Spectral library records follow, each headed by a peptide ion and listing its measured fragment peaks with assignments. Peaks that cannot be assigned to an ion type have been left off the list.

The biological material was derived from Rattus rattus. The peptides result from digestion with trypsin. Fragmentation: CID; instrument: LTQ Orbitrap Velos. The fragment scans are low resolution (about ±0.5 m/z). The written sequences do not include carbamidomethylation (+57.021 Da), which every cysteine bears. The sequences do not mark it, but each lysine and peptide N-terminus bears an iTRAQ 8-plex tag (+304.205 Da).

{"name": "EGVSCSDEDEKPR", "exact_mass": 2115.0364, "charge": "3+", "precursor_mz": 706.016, "peaks": [[272.2,25,"y2"],[352.9,32,"y3^2"],[417.4,80,"y4^2"],[434.3,52,"b1"],[491.3,25,"b2"],[539.4,100,"y6^2"],[562.4,37,"a3"],[590.4,49,"b3"],[633.4,24,"b9-H2O^2"],[659.4,15,"b4-H2O"],[677.4,23,"b4"],[763.8,27,"y10^2"],[833.5,51,"y4"],[841.9,50,"y12^2"],[923.2,35,"b11^2"],[948.7,44,"y5"],[1039.5,57,"b7"],[1040.6,30,"b7 isotope"],[1283.5,46,"b9"],[1284.5,21,"b9 isotope"]]}
Assignment confidence: confident

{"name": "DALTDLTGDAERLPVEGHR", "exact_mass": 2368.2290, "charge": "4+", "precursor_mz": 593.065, "peaks": [[369.2,4,"y3"],[420.3,9,"b1"],[467.4,8,"b6^2"],[479.9,10,"y13^3"],[491.3,22,"b2"],[492.3,4,"b2 isotope"],[498.2,5,"y4"],[604.4,23,"b3"],[605.5,4,"b3 isotope"],[640.0,19,"y11^2"],[668.5,100,"y12^2"],[694.4,9,"y6"],[705.5,7,"b4"],[706.5,3,"b4 isotope"],[719.1,80,"y13^2"],[775.7,15,"y14^2"],[820.5,35,"b5"],[821.5,10,"b5 isotope"],[824.2,8,"y15-H2O^2"],[833.2,15,"y15^2"],[883.7,10,"y16^2"],[933.6,9,"b6"],[934.6,3,"b6 isotope"]]}
Assignment confidence: confident

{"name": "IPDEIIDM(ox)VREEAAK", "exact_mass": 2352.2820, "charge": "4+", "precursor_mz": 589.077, "peaks": [[261.8,9,"y2^2"],[390.4,5,"a1"],[418.4,75,"b1"],[419.4,8,"b1 isotope"],[437.0,18,"b5^2"],[451.4,100,"y1"],[452.4,15,"y1 isotope"],[493.5,16,"b6^2"],[494.8,22,"y10^3"],[504.4,21,"y2-H2O or y6^2"],[522.4,61,"y2"],[523.3,12,"y2 isotope"],[532.5,9,"y11^3"],[554.0,31,"y7^2"],[593.5,10,"y3"],[624.5,22,"b8^2"],[627.6,15,"y8^2"],[630.4,5,"b3"],[646.3,71,"y14^3"],[674.0,10,"b9^2"],[676.1,9,"y9-H2O^2"],[685.1,100,"y9^2"],[732.6,11,"y10-H2O^2"],[741.7,96,"y10^2"],[752.2,30,"b10^2"],[759.5,47,"b4"],[760.5,16,"b4 isotope"],[798.2,8,"y11^2"],[816.8,13,"b11^2"],[872.6,45,"b5"],[873.6,14,"b5 isotope"],[881.3,29,"b12^2"],[916.7,53,"b13^2"],[985.7,6,"b6"]]}
Assignment confidence: confident